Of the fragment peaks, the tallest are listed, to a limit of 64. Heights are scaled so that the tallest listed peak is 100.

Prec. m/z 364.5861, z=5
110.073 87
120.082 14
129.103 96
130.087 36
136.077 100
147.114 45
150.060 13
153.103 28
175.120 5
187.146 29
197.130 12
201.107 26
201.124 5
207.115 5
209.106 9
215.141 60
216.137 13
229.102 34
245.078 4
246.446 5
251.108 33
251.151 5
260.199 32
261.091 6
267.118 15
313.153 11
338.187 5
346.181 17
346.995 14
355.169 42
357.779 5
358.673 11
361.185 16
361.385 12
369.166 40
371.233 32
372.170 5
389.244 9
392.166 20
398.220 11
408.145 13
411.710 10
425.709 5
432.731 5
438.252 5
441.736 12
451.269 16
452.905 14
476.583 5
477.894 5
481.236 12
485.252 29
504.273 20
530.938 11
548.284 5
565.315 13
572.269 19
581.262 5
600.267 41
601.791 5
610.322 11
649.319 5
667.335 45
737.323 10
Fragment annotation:
136.077 → imm. Y
129.103 → y1-H2O
110.073 → imm. H
667.335 → y5
147.114 → y1
600.267 → b5
369.166 → b6(2+)
130.087 → y1-NH3
229.102 → b2
371.233 → y3-H2O
260.199 → y2
485.252 → y8(2+)
201.107 → a2
504.273 → y4
392.166 → b3
572.269 → a5
361.185 → precursor-NH3(5+)
452.905 → y11(3+)
216.137 → internal SK
408.145 → internal YDE
441.736 → y7(2+)
361.385 → precursor-NH3(5+) M+1
530.938 → y13(3+)
610.322 → y10(2+)
398.220 → y6(2+)
313.153 → b8(3+)
737.323 → b6
389.244 → y3
209.106 → internal AH
246.446 → b6(3+)
372.170 → internal YAH
338.187 → internal HIS
476.583 → y12(3+)
425.709 → b7(2+)
251.151 → internal HI
649.319 → y5-H2O
201.124 → internal IS
432.731 → y7-H2O(2+)
245.078 → internal DE
Proposed peptide: PMYAHHISSKYDELK
P(correct): 99%
Modifications: none
Molecular formula: C82H123N21O24S
Theoretical neutral mass: 1817.8771 Da
Bond coverage: 13 of 14
Protein: THO complex subunit 2 (THOC2, Q8NI27)
Organism: Homo sapiens
Residues the ladder does not order: P1-M2

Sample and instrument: The biological material was derived from Homo sapiens. The digesting enzyme was trypsin. Fragmentation used: HCD.